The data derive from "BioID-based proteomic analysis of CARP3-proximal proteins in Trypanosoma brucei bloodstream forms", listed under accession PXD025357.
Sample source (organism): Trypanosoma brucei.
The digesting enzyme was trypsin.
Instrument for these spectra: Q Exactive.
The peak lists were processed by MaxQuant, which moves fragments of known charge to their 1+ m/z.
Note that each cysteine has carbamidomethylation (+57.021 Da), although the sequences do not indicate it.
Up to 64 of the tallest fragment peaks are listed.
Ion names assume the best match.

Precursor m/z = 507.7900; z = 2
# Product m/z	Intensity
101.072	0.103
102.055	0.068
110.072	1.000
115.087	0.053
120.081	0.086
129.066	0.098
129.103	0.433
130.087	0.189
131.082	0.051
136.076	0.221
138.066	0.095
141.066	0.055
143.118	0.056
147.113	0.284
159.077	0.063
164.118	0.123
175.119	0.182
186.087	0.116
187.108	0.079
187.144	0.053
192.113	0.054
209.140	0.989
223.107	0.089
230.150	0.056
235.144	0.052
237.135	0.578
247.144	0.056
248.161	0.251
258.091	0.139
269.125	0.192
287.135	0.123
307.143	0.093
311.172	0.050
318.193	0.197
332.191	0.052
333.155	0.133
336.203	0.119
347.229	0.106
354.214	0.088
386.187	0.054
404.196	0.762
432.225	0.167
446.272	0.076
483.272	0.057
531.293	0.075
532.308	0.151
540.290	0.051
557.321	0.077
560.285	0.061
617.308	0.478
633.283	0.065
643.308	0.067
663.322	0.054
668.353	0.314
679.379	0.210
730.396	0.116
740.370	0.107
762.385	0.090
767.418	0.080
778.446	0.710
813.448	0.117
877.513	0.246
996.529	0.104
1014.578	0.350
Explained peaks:
y1	147.113
y2	248.161
y3	347.229
y5	532.308
y6	679.379
y7	778.446
y8	877.513
b2	237.135
b3	336.203
b4	483.272
b5	540.290
b6	668.353
b7	767.418
y1-H2O	129.103
y1-NH3	130.087
y2-H2O	230.150
b3-H2O	318.193
a2	209.140
prec	1014.578
int GQ	186.087
int VF	247.144
int FGQ	333.155
int VFGQ	432.225
imm(Q)	101.072
imm(H)	110.072
imm(F)	120.081
Best candidate: HVVFGQVTK
Confidence: 99%
PTMs: none
Calculated mass: 1013.5658 Da
Mass error: -0.4 ppm
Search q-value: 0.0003
Precursor neutral mass: 1013.565 Da
Residues the ladder does not order: none